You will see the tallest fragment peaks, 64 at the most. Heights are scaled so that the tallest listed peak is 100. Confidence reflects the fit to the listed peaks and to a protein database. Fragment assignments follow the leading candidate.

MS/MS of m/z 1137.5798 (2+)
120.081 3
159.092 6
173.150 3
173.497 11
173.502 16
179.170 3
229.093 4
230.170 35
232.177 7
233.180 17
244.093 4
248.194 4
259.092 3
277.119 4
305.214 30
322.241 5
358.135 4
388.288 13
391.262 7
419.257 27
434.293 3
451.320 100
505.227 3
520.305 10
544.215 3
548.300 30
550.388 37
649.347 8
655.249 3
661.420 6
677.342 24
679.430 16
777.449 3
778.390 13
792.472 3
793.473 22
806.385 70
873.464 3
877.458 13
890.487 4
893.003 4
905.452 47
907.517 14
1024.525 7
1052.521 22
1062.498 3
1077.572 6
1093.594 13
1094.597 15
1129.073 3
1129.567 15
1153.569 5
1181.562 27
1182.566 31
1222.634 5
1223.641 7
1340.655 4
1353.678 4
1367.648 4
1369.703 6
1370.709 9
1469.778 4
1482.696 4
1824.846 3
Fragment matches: 451.320 is y1; 806.385 is b4; 905.452 is b5; 550.388 is y2; 1182.566 is b7 isotope; 548.300 is b2; 305.214 is tag ion; 1181.562 is b7; 419.257 is b1; 677.342 is b3; 793.473 is y4; 1052.521 is b6; 679.430 is y3; 1094.597 is y6 isotope; 907.517 is y5; 1093.594 is y6; 877.458 is a5; 778.390 is a4; 520.305 is a2; 1370.709 is y8 isotope; 649.347 is a3; 1024.525 is a6; 391.262 is a1; 1369.703 is y8; 159.092 is imm(W); 661.420 is y3-H2O; 1222.634 is y7; 1153.569 is a7; 229.093 is int. NN; 1367.648 is b8; 890.487 is y5-NH3; 358.135 is int. NNE; 244.093 is int. NE; 277.119 is int. FE; 120.081 is imm(F); 544.215 is int. EWNN; 505.227 is int. EEVF; 434.293 is y1-NH3; 1129.073 is prec-NH3 2+; 259.092 is int. EE
Match: (+304.21)-NEEEVFEWNNEVK(+304.21)
Conf.: 0.99
Molecular formula: C89[13C]14H154N20[15N]4O33; Monoisotopic mass: 2273.1461 Da; Precursor error: -0.5 ppm; Matched intensity: 79%; Bond coverage: 12 of 12; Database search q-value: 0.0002; From protein: Alpha-aminoadipic semialdehyde dehydrogenase (Aldh7a1, Q64057); Protein positions: 440-452; Measured neutral mass: 2273.145 Da

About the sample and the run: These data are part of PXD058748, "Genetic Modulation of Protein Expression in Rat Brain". Taxon: Rattus norvegicus. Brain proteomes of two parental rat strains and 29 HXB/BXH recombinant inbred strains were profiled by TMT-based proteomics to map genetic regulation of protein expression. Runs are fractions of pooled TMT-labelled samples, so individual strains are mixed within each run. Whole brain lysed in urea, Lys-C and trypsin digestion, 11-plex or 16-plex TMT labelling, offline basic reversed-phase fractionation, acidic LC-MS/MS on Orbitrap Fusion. Proteins were cut into peptides with trypsin. Mass spectrometer Orbitrap Fusion, fragmentation HCD.